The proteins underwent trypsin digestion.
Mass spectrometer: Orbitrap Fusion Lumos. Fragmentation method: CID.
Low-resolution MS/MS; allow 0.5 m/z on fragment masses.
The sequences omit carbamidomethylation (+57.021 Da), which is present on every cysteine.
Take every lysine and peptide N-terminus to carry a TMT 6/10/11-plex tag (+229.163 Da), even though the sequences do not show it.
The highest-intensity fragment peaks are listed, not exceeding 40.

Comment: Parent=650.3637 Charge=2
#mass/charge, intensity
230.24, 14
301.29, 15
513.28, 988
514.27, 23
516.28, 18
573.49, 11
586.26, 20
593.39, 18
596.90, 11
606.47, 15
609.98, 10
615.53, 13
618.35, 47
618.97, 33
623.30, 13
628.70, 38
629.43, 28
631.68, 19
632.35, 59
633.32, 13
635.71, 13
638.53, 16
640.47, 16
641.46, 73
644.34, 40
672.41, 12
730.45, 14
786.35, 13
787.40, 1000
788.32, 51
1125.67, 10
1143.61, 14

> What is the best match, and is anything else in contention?
1. SAQGVDPGLAR [confident, 98%]

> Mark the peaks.
513.28 -> y5, 514.27 -> y5 isotope, 641.46 -> parent-18(2+), 644.34 -> a5, 787.40 -> b6, 788.32 -> b6 isotope

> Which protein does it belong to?
Thymidine phosphorylase (Tymp, Q5FVR2), residues 341 to 351.

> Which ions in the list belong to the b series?
b6.

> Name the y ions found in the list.
y5.